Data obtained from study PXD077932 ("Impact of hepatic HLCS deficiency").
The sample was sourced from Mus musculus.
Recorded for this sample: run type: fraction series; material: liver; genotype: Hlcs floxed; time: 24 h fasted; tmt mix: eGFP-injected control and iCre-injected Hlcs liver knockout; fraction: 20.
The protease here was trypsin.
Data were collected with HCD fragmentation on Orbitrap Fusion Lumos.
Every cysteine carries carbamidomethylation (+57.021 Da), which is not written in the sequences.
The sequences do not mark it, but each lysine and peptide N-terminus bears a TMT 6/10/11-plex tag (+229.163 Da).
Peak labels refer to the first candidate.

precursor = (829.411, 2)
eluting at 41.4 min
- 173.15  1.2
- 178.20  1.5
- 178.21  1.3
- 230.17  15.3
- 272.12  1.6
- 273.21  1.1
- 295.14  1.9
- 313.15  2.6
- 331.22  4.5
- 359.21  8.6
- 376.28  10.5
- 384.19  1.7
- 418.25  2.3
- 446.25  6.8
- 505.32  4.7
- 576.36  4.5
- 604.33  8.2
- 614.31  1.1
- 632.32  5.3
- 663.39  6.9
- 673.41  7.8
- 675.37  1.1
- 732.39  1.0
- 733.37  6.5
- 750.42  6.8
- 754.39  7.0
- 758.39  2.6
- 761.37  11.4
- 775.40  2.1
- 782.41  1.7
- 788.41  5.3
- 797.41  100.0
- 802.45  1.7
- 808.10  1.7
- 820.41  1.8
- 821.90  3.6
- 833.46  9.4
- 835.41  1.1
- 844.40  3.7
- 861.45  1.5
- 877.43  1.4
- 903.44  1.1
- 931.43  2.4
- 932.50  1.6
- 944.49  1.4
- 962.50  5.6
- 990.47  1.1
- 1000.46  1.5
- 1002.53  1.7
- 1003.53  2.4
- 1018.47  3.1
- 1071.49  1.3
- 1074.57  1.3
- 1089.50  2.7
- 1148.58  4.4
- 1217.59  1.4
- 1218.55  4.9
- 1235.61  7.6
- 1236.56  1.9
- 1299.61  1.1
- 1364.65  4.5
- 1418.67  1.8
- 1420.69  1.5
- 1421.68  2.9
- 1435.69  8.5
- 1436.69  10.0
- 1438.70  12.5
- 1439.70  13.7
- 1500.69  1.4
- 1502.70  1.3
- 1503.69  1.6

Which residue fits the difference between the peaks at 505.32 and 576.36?
A gap of 71.04 fits alanine (A), residue mass 71.04.

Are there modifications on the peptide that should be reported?
Yes, report oxidation on M5.

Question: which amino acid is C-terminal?
K (lysine).

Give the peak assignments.
230.17 -> tag ion, 331.22 -> a1, 359.21 -> b1, 376.28 -> y1, 418.25 -> a2, 446.25 -> b2, 505.32 -> y2, 576.36 -> y3, 604.33 -> a3, 614.31 -> b3-H2O, 632.32 -> b3, 663.39 -> y4, 733.37 -> a4, 750.42 -> y5, 761.37 -> b4, 797.41 -> prec-CH4SO 2+, 820.41 -> prec-H2O 2+, 833.46 -> y6-CH4SO, 844.40 -> b5-CH4SO, 931.43 -> b6-CH4SO, 962.50 -> y7-CH4SO, 1018.47 -> b7-CH4SO, 1089.50 -> b8-CH4SO, 1148.58 -> y8-CH4SO, 1218.55 -> b9-CH4SO, 1235.61 -> y9-CH4SO, 1299.61 -> y9

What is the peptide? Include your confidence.
ESWEM[Oxidation]SSAEK
Conf.: high, 99%